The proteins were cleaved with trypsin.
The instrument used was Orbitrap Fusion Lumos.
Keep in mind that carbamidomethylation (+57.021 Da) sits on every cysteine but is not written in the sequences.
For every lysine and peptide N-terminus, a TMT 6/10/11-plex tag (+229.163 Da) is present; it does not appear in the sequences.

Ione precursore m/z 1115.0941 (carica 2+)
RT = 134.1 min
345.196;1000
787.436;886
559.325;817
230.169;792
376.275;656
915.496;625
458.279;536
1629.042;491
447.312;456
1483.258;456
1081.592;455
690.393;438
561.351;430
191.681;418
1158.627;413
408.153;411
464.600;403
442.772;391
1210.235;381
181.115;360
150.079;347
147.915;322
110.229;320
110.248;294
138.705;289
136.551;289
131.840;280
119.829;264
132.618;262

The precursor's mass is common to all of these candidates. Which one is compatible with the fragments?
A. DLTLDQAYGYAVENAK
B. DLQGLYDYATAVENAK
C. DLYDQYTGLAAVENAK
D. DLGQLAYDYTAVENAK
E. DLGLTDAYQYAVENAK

Which one? A, DLTLDQAYGYAVENAK. Per candidate, the matched b and y ions number 9 for A, 6 for B, 6 for C, 6 for D and 7 for E.

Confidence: near certain, 99%
Matched peaks:
230.169 → intact tag
345.196 → b1+
376.275 → y1+
447.312 → y2+
458.279 → b2+
559.325 → b3+
561.351 → y3+
690.393 → y4+
787.436 → b5+
915.496 → b6+